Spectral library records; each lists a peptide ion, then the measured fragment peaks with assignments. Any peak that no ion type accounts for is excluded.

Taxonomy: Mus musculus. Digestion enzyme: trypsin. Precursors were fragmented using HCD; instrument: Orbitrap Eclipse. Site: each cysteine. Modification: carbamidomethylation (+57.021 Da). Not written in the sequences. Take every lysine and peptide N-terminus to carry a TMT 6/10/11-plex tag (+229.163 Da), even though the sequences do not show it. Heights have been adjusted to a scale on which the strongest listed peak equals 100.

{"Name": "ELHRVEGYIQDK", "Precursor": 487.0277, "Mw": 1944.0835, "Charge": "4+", "mz": [110.071, 136.076, 230.170, 246.156, 301.179, 331.218, 359.213, 374.719, 376.276, 383.232, 424.253, 472.297, 488.774, 491.303, 497.288, 517.285, 525.798, 602.335, 607.330, 609.356, 619.361, 748.430], "i": [12, 31, 100, 8, 9, 8, 19, 24, 62, 17, 5, 12, 9, 54, 28, 8, 64, 36, 33, 6, 22, 6], "annotation": ["H immonium", "Y immonium", "whole tag", "y2++", "y3-H2O++", "a1", "b1", "b4-NH3++", "y1", "b4++", "b5-NH3++", "b2", "b6-NH3++", "y2", "b6++", "b7-NH3++", "b7++", "y3-NH3", "b8++", "b3", "y3", "b4-NH3"]}
P(correct): 99%

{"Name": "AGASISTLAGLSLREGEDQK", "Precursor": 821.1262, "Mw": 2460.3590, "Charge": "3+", "mz": [230.170, 273.212, 301.207, 358.229, 376.276, 401.271, 429.266, 487.307, 488.303, 498.287, 504.334, 516.298, 601.387, 619.361, 629.382, 698.403, 716.414, 799.450, 805.425, 815.457, 817.461, 930.545, 934.467, 979.522, 1001.581, 1058.604, 1073.547], "i": [100, 14, 13, 10, 17, 9, 13, 6, 5, 5, 26, 26, 6, 6, 11, 5, 8, 9, 7, 4, 11, 4, 5, 8, 4, 7, 11], "annotation": ["whole tag", "a1", "b1", "b2", "y1", "a3", "b3", "y2-NH3", "a4", "b4-H2O", "y2", "b4", "a5", "y3", "b5", "b6-H2O", "b6", "b7-H2O", "y5", "parent-NH3+++", "b7", "b8", "y6", "b18++", "b9", "b10", "y7-NH3"]}
P(correct): 99%

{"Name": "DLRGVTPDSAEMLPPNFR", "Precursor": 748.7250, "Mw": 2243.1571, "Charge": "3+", "mz": [120.081, 175.119, 230.170, 309.156, 315.671, 345.197, 533.283, 542.304, 585.820, 613.310, 621.340, 630.337, 654.378, 685.860, 686.362, 743.420, 751.381, 753.445, 854.495, 874.462, 1161.576], "i": [24, 22, 100, 6, 6, 14, 11, 19, 6, 14, 7, 35, 9, 22, 24, 7, 6, 7, 9, 7, 11], "annotation": ["F immonium", "y1", "whole tag", "internal PPN", "y5++", "b1", "y4", "b8++", "b9++", "y5-NH3", "b10++", "y5", "b4-NH3", "b11++", "b11++ iso1", "y6", "b12++", "b5-NH3", "b6-NH3", "y7", "y10"]}
P(correct): 99%

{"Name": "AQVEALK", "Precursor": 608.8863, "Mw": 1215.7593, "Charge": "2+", "mz": [230.170, 273.212, 301.207, 376.276, 401.271, 429.266, 489.360, 500.339, 528.334, 560.397, 629.383, 657.377, 671.429, 689.439, 700.418, 728.414, 788.507, 813.503, 841.497, 899.540, 916.566], "i": [100, 21, 28, 33, 9, 34, 15, 10, 14, 17, 7, 32, 3, 13, 4, 21, 9, 2, 8, 2, 6], "annotation": ["whole tag", "a1", "b1", "y1", "a2", "b2", "y2", "a3", "b3", "y3", "a4", "b4", "y4-H2O", "y4", "a5", "b5", "y5", "a6", "b6", "y6-NH3", "y6"]}
P(correct): 99%

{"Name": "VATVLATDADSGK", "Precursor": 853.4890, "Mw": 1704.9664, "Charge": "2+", "mz": [173.128, 201.123, 230.170, 254.150, 272.160, 301.244, 329.239, 372.281, 376.276, 385.245, 400.276, 433.297, 473.328, 483.313, 501.323, 520.329, 572.397, 582.381, 600.392, 635.356, 685.480, 706.393, 713.476, 784.513, 821.421, 885.561, 922.467, 975.495, 993.504, 1000.587, 1106.588, 1186.650, 1205.657, 1306.703, 1377.740], "i": [1, 2, 100, 5, 2, 28, 33, 5, 13, 1, 27, 8, 7, 10, 41, 29, 9, 9, 24, 5, 2, 14, 16, 6, 4, 2, 7, 2, 9, 4, 7, 3, 2, 2, 3], "annotation": ["internal TV-CO", "internal TV", "whole tag", "internal ATV-H2O", "internal ATV", "a1", "b1", "a2", "y1", "internal ATVL", "b2", "y2", "a3", "b3-H2O", "b3", "y3", "a4", "b4-H2O", "b4", "y4", "a5", "y5", "b5", "b6", "y6", "b7", "y7", "y8-H2O", "y8", "b8", "y9", "b10", "y10", "y11", "y12"]}
P(correct): 99%

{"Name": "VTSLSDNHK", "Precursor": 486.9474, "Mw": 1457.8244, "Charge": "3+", "mz": [110.071, 230.170, 252.109, 257.171, 301.244, 305.679, 329.238, 376.276, 402.291, 412.275, 430.286, 489.323, 499.307, 513.334, 517.318, 602.407, 612.391, 627.377, 630.402, 717.434, 812.408, 829.434, 832.460, 946.502], "i": [53, 100, 3, 17, 15, 5, 20, 65, 4, 6, 23, 10, 12, 12, 39, 6, 3, 5, 11, 4, 4, 3, 18, 4], "annotation": ["H immonium", "whole tag", "internal NH", "y2++", "a1", "y3-NH3++", "b1", "y1", "a2", "b2-H2O", "b2", "a3", "b3-H2O", "y2", "b3", "a4", "b4-H2O", "y3", "b4", "b5", "y5-NH3", "y5", "b6", "b7"]}
P(correct): 99%